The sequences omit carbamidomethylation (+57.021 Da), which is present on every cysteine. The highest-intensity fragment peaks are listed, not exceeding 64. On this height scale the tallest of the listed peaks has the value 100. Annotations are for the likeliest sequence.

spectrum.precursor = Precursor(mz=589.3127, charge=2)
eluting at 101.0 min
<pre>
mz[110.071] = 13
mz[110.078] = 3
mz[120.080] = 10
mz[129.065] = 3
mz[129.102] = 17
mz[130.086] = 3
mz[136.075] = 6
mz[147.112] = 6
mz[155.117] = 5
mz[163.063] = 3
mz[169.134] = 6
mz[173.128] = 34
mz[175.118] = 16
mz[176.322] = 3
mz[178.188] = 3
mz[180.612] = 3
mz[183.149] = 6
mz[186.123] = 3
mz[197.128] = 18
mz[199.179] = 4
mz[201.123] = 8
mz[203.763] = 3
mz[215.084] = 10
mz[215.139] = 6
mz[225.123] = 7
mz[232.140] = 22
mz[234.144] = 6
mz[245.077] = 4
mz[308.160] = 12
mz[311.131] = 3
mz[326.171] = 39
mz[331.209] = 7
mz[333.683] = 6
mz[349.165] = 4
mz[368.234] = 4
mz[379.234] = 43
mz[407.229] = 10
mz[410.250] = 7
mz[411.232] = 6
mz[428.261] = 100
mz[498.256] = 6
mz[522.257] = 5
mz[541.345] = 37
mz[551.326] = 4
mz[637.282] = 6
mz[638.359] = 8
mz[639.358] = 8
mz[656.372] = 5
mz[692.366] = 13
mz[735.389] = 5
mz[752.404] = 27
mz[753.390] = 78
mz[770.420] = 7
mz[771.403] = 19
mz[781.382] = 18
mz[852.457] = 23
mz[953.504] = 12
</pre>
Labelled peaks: no ion series assigned
Sequence: unassigned
Precursor neutral mass: 1176.611 Da

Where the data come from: Species of origin: Homo sapiens. Cleavage enzyme: trypsin. Acquisition was done on Orbitrap Fusion Lumos.